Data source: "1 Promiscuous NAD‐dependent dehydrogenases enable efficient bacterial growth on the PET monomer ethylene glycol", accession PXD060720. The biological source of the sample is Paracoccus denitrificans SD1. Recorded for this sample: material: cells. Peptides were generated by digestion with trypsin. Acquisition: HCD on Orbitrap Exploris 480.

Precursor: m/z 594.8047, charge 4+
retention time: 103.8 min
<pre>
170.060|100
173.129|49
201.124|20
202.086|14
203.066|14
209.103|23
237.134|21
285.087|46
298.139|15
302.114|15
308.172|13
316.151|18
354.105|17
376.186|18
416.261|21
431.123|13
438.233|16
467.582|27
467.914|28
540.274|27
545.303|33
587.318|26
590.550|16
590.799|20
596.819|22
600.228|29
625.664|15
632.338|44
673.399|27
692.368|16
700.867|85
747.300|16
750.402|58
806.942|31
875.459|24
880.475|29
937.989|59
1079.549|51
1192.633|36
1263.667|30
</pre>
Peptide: WDSLDFIVHAIGFSDKEQLR
Assignment confidence: near certain
Next best: nothing close
PTMs: none
Precursor error: -0.5 ppm
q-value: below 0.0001
Protein match: Enoyl-[acyl-carrier-protein] reductase [NADH] (Pden_0857, A1B0C5)
Location: 88-107
Residues whose order the peaks leave open: W1-D2, S3-L4, G12-F13, S14-D15, Q18-R20
Fragment ions:
700.87  y12^2+
937.99  y16^2+
750.40  y13^2+
1079.55  y9
173.13  int. SL-28
632.34  y11^2+
1192.63  y10
545.30  y4
806.94  y14^2+
1263.67  y11
880.48  y15^2+
467.91  y12^3+ isotope
540.27  y9^2+
467.58  y12^3+
673.40  y5
587.32  y15^3+
875.46  y7
209.10  int. HA
596.82  y10^2+
237.13  int. VH
416.26  y3
590.80  precursor-17^4+ isotope
201.12  int. SL
376.19  int. LDF
316.15  int. DSL
590.55  precursor-17^4+
692.37  y18^3+
438.23  y7^2+
625.66  y16^3+
298.14  int. DSL-18
302.11  b2
203.07  int. DS
308.17  int. VHA